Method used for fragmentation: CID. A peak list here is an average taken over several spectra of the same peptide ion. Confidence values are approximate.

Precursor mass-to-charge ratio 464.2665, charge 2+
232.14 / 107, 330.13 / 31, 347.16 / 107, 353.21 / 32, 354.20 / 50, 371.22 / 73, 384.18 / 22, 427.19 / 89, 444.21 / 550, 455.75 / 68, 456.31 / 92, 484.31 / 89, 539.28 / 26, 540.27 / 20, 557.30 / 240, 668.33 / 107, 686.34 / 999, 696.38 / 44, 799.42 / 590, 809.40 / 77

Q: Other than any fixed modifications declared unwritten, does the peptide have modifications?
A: Yes, the peptide is modified: deamidation on N6.

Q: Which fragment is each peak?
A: 232.14 y2 | 330.13 y3-NH3 | 347.16 y3 | 353.21 b3-H2O | 354.20 b3-NH3 | 371.22 b3 | 427.19 y4-NH3 | 444.21 y4 | 455.75 precursor-NH3^2 | 456.31 a4 | 484.31 b4 | 540.27 y5-NH3 | 557.30 y5 | 668.33 y6-H2O | 686.34 y6 | 696.38 b6 | 799.42 y7

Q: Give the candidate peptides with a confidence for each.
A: KIEIPN(deam)GR [secure]

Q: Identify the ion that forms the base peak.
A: For m/z 686.34, the assignment is y6: the last 6 residues (EIPNGR), charge 1+.

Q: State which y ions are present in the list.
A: y2, y3, y4, y5, y6 and y7.

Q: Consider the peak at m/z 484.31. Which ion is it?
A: You are looking at b4 at m/z 484.31, which corresponds to the first 4 residues (KIEI), charge 1+.